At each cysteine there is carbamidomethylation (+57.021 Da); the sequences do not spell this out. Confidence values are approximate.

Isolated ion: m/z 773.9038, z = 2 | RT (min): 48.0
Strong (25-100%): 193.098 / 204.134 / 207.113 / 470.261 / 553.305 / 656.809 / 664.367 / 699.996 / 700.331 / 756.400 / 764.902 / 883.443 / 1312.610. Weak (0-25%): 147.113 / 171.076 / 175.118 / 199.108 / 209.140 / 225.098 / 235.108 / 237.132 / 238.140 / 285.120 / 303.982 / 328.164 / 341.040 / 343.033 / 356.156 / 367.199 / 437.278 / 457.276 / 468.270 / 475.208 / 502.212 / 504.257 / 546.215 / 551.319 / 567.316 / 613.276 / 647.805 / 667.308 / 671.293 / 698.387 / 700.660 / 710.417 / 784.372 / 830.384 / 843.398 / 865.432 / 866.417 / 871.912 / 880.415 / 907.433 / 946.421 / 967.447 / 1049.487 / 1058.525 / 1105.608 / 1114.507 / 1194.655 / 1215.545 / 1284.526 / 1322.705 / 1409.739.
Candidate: HSQNGFIVPPPPEK
How sure: very strong, 99%
Competing matches: none found
Molecular formula: C71H107N19O20
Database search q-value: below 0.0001
Organism: Bos taurus
Order not shown by the fragments: N4-F6, P11-E13
Annotated peaks:
y1: 147.11
y4: 470.26
y5: 567.32
y6: 664.37
y11: 1194.66
y12: 1322.71
y13: 1409.74
b2: 225.10
b6: 671.29
b7: 784.37
b8: 883.44
b8-H2O: 865.43
b8-NH3: 866.42
p-H2O^2+: 764.90

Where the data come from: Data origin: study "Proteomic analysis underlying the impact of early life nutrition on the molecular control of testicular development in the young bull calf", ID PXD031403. Organism: Bos taurus. Recorded for this sample: material: testes parenchyma. Protease for the digest: trypsin. MS2 spectra: HCD, acquired on Q Exactive.